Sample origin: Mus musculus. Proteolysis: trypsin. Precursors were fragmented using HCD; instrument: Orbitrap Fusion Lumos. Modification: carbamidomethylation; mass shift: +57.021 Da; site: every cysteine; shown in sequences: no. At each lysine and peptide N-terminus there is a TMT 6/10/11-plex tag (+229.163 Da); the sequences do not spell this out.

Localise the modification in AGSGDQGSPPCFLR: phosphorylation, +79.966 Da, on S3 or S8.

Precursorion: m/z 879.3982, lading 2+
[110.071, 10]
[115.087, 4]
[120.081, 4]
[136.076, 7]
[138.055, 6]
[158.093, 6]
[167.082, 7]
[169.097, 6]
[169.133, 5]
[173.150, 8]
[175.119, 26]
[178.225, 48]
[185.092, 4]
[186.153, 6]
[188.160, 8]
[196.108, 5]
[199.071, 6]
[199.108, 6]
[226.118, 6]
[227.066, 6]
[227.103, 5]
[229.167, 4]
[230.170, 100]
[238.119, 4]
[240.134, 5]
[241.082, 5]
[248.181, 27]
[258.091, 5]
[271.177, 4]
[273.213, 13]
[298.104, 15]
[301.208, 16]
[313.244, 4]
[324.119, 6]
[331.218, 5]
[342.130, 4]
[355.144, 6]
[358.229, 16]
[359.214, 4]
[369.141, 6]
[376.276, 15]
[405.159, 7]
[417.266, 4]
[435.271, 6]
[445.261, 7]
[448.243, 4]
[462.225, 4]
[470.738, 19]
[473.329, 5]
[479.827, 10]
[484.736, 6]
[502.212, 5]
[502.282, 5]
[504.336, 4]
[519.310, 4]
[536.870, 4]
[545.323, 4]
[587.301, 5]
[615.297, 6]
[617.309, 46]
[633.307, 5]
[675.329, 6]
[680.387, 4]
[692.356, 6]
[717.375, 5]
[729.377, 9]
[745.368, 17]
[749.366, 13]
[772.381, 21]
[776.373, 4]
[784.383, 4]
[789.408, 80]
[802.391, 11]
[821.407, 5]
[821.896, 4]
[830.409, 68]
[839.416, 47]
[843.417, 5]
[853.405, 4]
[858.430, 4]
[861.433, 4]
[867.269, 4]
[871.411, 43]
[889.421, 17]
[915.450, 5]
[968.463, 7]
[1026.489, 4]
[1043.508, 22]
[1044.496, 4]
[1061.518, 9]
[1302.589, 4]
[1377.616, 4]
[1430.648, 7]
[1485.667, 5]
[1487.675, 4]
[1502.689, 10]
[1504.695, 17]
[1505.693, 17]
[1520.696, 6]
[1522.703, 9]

The site that agrees with b5 at 617.309, b6 at 745.368 and b7 at 802.391 is S8 and not S3. The modification is on S8: AGSGDQGS[Phospho]PPCFLR.

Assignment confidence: high, 99%
Peak annotations:
* 175.119 = y1
* 435.271 = y3
* 692.356 = y5
* 789.408 = y6
* 301.208 = b1
* 358.229 = b2
* 445.261 = b3
* 502.282 = b4
* 617.309 = b5
* 745.368 = b6
* 802.391 = b7
* 158.093 = y1-NH3
* 271.177 = y2-NH3
* 675.329 = y5-NH3
* 772.381 = y6-NH3
* 858.430 = y7-H3PO4
* 915.450 = y8-H3PO4
* 1043.508 = y9-H3PO4
* 1302.589 = y12-H3PO4
* 784.383 = b7-H2O
* 871.411 = b8-H3PO4
* 968.463 = b9-H3PO4
* 273.213 = a1
* 417.266 = a3
* 717.375 = a6
* 830.409 = precursor-H3PO4²⁺
* 355.144 = PPC internal
* 405.159 = PCF internal
* 502.212 = PPCF internal
* 615.297 = PPCFL internal
* 120.081 = imm F
* 230.170 = intact tag